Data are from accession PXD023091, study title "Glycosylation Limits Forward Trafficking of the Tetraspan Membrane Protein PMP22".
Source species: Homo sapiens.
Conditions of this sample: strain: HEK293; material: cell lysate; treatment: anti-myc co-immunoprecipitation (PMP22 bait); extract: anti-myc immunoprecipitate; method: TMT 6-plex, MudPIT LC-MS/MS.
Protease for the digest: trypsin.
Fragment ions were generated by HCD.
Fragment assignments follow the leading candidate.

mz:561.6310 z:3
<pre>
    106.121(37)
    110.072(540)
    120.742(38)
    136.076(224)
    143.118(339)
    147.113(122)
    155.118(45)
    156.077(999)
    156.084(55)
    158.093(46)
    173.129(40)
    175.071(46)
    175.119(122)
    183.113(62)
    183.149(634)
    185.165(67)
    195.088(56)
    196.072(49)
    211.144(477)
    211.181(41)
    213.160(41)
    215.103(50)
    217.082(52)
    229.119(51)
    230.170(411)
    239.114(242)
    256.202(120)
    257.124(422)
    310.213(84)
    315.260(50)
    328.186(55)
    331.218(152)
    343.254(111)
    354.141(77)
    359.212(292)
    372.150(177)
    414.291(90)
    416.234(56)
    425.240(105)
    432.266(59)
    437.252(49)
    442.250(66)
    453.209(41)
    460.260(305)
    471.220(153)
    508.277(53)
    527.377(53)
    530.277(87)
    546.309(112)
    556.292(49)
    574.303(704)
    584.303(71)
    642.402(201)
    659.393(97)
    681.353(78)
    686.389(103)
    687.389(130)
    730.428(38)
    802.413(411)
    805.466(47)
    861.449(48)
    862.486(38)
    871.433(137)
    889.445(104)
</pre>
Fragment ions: 156.077 y1; 257.124 y2; 372.150 y3; 471.220 y4; 584.303 y5; 681.353 y6; 359.212 b1; 460.260 b2; 574.303 b3; 687.389 b4; 802.413 b5; 889.445 b6; 239.114 y2-H2O; 354.141 y3-H2O; 453.209 y4-H2O; 442.250 b2-H2O; 556.292 b3-H2O; 871.433 b6-H2O; 331.218 a1; 432.266 a2; 546.309 a3; 659.393 a4; 861.449 a6; 183.149 internal-LP-CO; 185.165 internal-LV-CO; 211.144 internal-LP; 213.160 internal-LV; 215.103 internal-VD; 217.082 internal-DT; 229.119 internal-LD; 310.213 internal-PLV; 328.186 internal-LVD; 425.240 internal-PLVD; 110.072 imm(H); 230.170 tag ion
Match: [TMT6plex]-ETNLDSLPLVDTH (secure, 99%)
Mods: a TMT 6/10/11-plex tag on the N-terminus | Elemental formula: C70[13C]4H120N17[15N]O26 | Calculated monoisotopic mass: 1681.8726 Da | Error: -0.8 ppm | Share of listed intensity explained: 76% | Bonds covered: 12 of 12 | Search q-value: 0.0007 | Source protein: Vimentin (VIM, P08670) | Residues: 425-437 | Protein's organism: Homo sapiens | Termini: one end was not made by the enzyme | Residues the ladder does not order: none